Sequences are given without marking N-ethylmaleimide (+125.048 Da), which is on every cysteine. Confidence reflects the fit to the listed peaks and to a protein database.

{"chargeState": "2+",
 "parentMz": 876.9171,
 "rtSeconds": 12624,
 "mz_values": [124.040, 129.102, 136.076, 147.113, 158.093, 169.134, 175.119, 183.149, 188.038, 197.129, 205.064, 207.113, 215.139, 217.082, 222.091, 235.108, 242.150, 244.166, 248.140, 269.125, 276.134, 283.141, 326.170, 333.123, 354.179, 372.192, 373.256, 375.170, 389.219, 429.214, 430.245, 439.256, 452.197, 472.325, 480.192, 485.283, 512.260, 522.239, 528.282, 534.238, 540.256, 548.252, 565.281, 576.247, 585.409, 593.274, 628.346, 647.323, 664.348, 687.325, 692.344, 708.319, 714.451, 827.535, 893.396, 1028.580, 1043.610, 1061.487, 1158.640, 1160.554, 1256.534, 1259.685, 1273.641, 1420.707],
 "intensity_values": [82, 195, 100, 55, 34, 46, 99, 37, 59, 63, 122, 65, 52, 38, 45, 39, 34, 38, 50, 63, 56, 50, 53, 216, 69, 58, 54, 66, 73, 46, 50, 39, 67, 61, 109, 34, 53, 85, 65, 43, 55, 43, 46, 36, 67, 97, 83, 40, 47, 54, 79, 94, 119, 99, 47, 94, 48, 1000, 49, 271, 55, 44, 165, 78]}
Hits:
* GM[Oxidation]QFLVPANAWFCK - 99%
Chemical formula: C82H117N19O20S2
Monoisotopic mass: 1751.8164 Da
Precursor error: +1.9 ppm
Residues whose order the peaks leave open: G1-M2, P7-A8, N9-A10
Peak identities: 147.113 y1+ | 375.170 y2+ | 522.239 y3+ | 708.319 y4+ | 893.396 y6+ | 1061.487 y8+ | 1160.554 y9+ | 1273.641 y10+ | 1420.707 y11+ | 205.064 b2+ | 333.123 b3+ | 480.192 b4+ | 593.274 b5+ | 692.344 b6+ | 129.102 y1-H2O+ | 269.125 b3-CH4SO+ | 576.247 b5-NH3+ | 628.346 b6-CH4SO+ | 452.197 a4+ | 565.281 a5+ | 664.348 a6+ | 169.134 int VP-CO | 197.129 int VP | 248.140 int QF-CO | 276.134 int QF | 283.141 int PAN | 354.179 int PANA | 389.219 int QFL | 540.256 int PANAW | 687.325 int PANAWF

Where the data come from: The sample was sourced from Drosophila melanogaster. The study asks how the E3 ubiquitin ligase Hakai contributes to the m6A mRNA methyltransferase complex in Drosophila S2R+ cells. Proteome analyses compared Hakai-depleted cells with lacZ dsRNA control cells using SILAC forward and reverse label swaps, and label-free proteomes were acquired for control knockdowns. Experimental condition: strain: S2R+; material: cells; genotype: control knockdown (lacZ dsRNA). Proteolysis was carried out with trypsin. Run on Q Exactive Plus, fragmented with HCD.